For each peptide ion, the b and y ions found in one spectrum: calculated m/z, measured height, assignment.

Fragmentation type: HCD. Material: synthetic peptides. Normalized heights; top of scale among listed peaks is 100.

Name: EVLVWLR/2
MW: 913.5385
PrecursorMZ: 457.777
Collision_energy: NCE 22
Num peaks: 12
175.119 6 y1
229.118 18 b2
287.179 6 y4++
288.203 16 y2
342.202 7 b3
343.721 10 y5++
393.255 1 y6++
441.271 2 b4
474.282 100 y3
573.351 40 y4
686.435 50 y5
785.503 1 y6

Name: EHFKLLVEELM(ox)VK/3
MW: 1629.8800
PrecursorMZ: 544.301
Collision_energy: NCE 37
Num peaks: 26
147.113 34 y1
246.181 43 y2
267.109 100 b2
328.182 5 b5++
384.724 5 b6++
393.217 51 y3
414.177 50 b3
434.258 2 b7++
498.779 3 b8++
506.301 44 y4
542.272 17 b4
563.301 5 b9++
609.362 11 y10++
619.843 1 b10++
635.343 49 y5
655.356 32 b5
682.897 1 y11++
751.426 10 y12++
764.386 81 y6
768.440 17 b6
863.454 32 y7
867.509 3 b7
976.538 10 y8
996.551 1 b8
1089.622 6 y9
1125.594 2 b9

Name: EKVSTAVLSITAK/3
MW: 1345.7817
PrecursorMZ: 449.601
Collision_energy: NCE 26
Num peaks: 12
147.113 23 y1
218.150 10 y2
258.145 3 b2
316.703 12 y6++
319.198 19 y3
432.282 16 y4
519.314 99 y5
600.845 21 b12++
616.330 44 b6
632.398 100 y6
715.398 22 b7
731.466 15 y7

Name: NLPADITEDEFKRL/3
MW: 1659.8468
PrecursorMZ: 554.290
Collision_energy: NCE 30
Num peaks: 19
132.102 6 y1
228.134 14 b2
282.187 1 y4++
288.203 4 y2
325.187 1 b3
404.222 2 y6++
416.298 2 y3
519.267 7 y8++
563.366 4 y4
575.809 6 y9++
633.322 19 y10++
668.841 22 y11++
717.367 100 y12++
807.436 9 y6
936.479 9 y7
1037.526 17 y8
1150.610 4 y9
1265.637 6 y10
1336.674 3 y11

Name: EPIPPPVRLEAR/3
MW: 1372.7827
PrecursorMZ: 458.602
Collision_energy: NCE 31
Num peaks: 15
175.119 2 y1
227.103 1 b2
246.156 12 y2
322.696 1 y5++
340.187 1 b3
375.199 1 y3
420.756 16 y7++
469.283 57 y8++
488.283 1 y4
517.809 100 y9++
574.351 11 y10++
622.877 1 y11++
743.452 1 y6
840.505 1 y7
937.558 1 y8

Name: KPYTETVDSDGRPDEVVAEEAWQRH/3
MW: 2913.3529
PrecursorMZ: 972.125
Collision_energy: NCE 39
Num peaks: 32
156.077 100 y1
226.155 22 b2
312.178 5 y2
389.218 13 b3
440.236 5 y3
478.223 2 y7++
490.266 4 b4
619.309 4 b5
626.316 7 y4
697.353 16 y5
720.356 3 b6
781.360 2 b14++
826.395 9 y6
861.421 2 y14++
889.932 42 y15++
934.452 3 b8
955.438 5 y7
980.468 5 b18++
990.962 18 y17++
1026.475 10 y8
1048.475 8 y18++
1098.009 3 y19++
1125.544 9 y9
1136.511 2 b10
1145.030 4 b21++
1148.533 8 y20++
1213.054 3 y21++
1224.612 6 y10
1263.578 8 y22++
1345.110 4 y23++
1353.655 9 y11
1393.636 4 y24++

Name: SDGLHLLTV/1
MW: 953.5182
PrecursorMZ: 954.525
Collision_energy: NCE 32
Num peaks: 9
219.134 2 y2
260.088 7 b3
373.172 4 b4
510.231 94 b5
582.361 12 y5
623.315 100 b6
736.399 41 b7
752.466 2 y7
837.446 11 b8

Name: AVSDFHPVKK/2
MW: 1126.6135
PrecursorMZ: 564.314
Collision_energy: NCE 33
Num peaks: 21
147.113 24 y1
171.113 42 b2
258.145 6 b3
275.208 24 y2
304.698 2 y5++
373.172 6 b4
374.276 6 y3
378.232 7 y6++
435.745 4 y7++
471.329 100 y4
479.261 39 y8++
528.795 12 y9++
608.388 16 y5
657.299 15 b6
754.352 2 b7
755.456 25 y6
853.420 4 b8
870.483 15 y7
957.515 97 y8
981.515 4 b9
1056.584 2 y9

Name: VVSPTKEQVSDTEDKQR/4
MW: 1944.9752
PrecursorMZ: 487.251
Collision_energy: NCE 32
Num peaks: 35
175.119 7 y1
199.144 42 b2
216.140 8 y3++
273.653 9 y4++
286.176 5 b3
303.178 9 y2
338.175 2 y5++
388.698 38 y6++
431.272 17 y3
446.212 7 y7++
488.243 7 y12+++
489.728 21 y8++
521.925 17 y13+++
539.262 9 y9++
546.299 23 y4
548.609 8 b15+++
554.276 76 y14+++
583.287 100 y15+++
603.291 7 y10++
616.310 3 y16+++
667.813 20 y11++
675.342 17 y5
731.860 24 y12++
758.362 2 b14++
776.390 18 y6
782.384 32 y13++
822.410 3 b15++
830.910 15 y14++
869.473 1 b8
874.427 5 y15++
891.417 17 y7
978.449 28 y8
1077.517 6 y9
1205.576 3 y10
1334.618 2 y11

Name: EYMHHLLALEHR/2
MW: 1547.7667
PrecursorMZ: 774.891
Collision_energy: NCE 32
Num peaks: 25
175.119 27 y1
293.113 16 b2
312.178 50 y2
424.154 1 b3
441.220 9 y3
494.788 25 y8++
554.305 15 y4
561.213 23 b4
563.317 32 y9++
625.342 33 y5
628.838 11 y10++
687.835 1 b11++
698.271 23 b5
710.369 8 y11++
738.426 63 y6
811.356 17 b6
851.510 90 y7
924.440 8 b7
988.569 100 y8
995.477 7 b8
1108.561 5 b9
1125.628 19 y9
1237.603 6 b10
1256.668 4 y10
1374.662 1 b11

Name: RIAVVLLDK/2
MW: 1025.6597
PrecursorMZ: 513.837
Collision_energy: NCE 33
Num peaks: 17
147.113 79 y1
262.140 100 y2
270.187 6 b5++
270.192 6 b2
326.729 10 b6++
341.230 3 b3
375.224 34 y3
383.271 4 b7++
440.298 16 b4
488.308 14 y4
539.366 67 b5
587.376 3 y5
652.450 85 b6
757.482 2 y7
765.535 53 b7
870.566 2 y8
880.561 57 b8

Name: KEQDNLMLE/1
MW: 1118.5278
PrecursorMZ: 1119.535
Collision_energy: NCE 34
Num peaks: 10
258.145 23 b2
261.145 7 y2
386.203 48 b3
392.185 5 y3
501.230 100 b4
615.273 37 b5
728.357 98 b6
859.398 79 b7
862.398 3 y7
972.482 50 b8

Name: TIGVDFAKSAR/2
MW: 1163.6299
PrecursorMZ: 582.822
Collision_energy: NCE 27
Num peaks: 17
175.119 3 y1
215.139 26 b2
246.156 1 y2
272.160 17 b3
333.188 7 y3
340.198 1 y6++
371.229 5 b4
397.711 4 y7++
447.246 7 y8++
461.283 6 y4
475.756 84 y9++
486.256 4 b5
532.298 18 y10++
679.389 15 y6
794.416 41 y7
893.484 6 y8
950.505 100 y9